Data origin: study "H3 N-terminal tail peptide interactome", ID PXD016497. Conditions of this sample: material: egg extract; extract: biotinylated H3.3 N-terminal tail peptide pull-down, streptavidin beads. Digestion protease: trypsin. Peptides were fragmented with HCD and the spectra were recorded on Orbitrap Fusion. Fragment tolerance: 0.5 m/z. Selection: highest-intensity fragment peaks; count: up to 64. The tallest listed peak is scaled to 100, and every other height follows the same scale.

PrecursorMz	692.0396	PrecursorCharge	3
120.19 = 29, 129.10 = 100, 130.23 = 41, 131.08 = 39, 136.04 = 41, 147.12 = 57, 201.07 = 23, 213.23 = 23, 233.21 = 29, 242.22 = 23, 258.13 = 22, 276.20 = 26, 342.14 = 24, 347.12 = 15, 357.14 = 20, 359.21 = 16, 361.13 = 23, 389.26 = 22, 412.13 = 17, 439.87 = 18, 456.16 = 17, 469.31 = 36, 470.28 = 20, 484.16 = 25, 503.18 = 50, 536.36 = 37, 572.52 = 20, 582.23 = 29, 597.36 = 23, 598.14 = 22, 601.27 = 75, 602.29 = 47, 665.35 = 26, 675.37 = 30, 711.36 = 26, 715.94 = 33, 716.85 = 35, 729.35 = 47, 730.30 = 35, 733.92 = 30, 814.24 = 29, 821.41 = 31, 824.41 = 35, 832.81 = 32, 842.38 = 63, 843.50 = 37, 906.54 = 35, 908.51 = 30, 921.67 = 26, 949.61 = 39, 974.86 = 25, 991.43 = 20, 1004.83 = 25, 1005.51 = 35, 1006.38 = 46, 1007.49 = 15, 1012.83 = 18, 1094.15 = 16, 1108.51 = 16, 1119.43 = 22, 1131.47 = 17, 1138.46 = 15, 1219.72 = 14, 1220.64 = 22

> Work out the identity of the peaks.
147.12,y(1)
276.20,y(2)
389.26,y(3)
536.36,y(4)
821.41,y(7)
908.51,y(8)
1005.51,y(9)
503.18,y(9)^2
1119.43,y(10)
469.31,b(4)
582.23,b(5)
729.35,b(6)
842.38,b(7)
129.10,y(1)-18
258.13,y(2)-18
711.36,b(6)-18
824.41,b(7)-18
120.19,F immonium

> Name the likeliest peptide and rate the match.
MIHSLFLINPSGDIFLEK
Match probability: 99%